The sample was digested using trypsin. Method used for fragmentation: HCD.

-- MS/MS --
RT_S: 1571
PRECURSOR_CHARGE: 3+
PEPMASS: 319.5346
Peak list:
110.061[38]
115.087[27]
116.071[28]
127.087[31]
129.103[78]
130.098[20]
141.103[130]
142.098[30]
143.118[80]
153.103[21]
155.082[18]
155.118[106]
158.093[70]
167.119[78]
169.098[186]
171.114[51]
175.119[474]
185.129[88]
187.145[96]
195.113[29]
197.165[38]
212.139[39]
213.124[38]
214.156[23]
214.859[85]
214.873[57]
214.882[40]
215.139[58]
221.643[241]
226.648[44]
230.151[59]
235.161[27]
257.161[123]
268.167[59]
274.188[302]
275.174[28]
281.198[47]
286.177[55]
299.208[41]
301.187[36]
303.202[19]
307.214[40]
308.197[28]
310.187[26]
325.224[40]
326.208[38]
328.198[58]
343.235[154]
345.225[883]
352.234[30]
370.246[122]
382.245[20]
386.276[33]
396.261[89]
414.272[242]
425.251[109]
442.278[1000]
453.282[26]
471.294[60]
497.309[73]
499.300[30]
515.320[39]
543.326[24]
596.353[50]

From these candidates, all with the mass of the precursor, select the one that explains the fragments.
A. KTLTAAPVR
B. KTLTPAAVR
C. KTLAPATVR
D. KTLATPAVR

Candidate D. The b and y ion matches total 8 for A, 6 for B, 6 for C and 10 for D.

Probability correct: 0.99
Fragment annotation:
141.103 int PA-CO
143.118 int AV-CO
158.093 y1-NH3
169.098 int PA
171.114 int AV
175.119 y1
185.129 int LA
187.145 int TL-CO
212.139 b2-H2O
213.124 b2-NH3
215.139 int TL
221.643 y4++
230.151 b2
257.161 y2-NH3
268.167 int PAV
274.188 y2
286.177 int TLA
325.224 b3-H2O
326.208 b3-NH3
328.198 y3-NH3
343.235 b3
345.225 y3
386.276 a4
396.261 b4-H2O
414.272 b4
425.251 y4-NH3
442.278 y4
497.309 b5-H2O
515.320 b5
543.326 y5
596.353 y6-H2O